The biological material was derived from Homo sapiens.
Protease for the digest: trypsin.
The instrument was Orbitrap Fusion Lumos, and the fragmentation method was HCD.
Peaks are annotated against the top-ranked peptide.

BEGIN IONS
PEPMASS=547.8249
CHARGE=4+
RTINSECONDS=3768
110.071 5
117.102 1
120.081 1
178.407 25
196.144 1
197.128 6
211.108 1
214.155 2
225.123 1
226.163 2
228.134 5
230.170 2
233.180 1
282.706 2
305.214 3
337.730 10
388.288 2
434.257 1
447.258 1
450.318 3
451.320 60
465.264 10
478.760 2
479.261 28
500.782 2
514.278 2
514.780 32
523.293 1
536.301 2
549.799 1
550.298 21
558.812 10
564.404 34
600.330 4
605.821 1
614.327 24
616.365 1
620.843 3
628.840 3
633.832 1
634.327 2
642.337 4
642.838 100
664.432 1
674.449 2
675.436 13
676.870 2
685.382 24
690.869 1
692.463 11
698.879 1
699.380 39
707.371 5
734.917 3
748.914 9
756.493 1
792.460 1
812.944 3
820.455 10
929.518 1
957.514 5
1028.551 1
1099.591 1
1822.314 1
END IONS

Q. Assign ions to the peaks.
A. 451.320 = y1+; 226.163 = y1++; 564.404 = y2+; 282.706 = y2++; 692.463 = y3+; 434.257 = b1+; 707.371 = b3+; 820.455 = b4+; 957.514 = b5+; 479.261 = b5++; 1028.551 = b6+; 514.780 = b6++; 1099.591 = b7+; 550.298 = b7++; 614.327 = b8++; 642.838 = b9++; 699.380 = b10++; 748.914 = b11++; 812.944 = b12++; 674.449 = y3-H2O+; 675.436 = y3-NH3+; 633.832 = b9-H2O++; 634.327 = b9-NH3++; 690.869 = b10-NH3++; 792.460 = a4+; 929.518 = a5+; 228.134 = int. VQ; 110.071 = Imm-H; 305.214 = tag ion

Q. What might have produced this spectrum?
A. (tmtpro)-ELC(cam)LHAAQGLVQLK(tmtpro)
Est. probability: 0.99
Not ruled out: nothing close

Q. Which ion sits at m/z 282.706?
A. For m/z 282.706, the assignment is y2++: the last 2 residues (LK), charge 2+.

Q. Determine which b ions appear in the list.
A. b1, b3, b4, b5, b6, b7, b8, b9, b10, b11 and b12.

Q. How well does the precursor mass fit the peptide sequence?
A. The computed m/z is 547.8246; the error is therefore +0.5 ppm.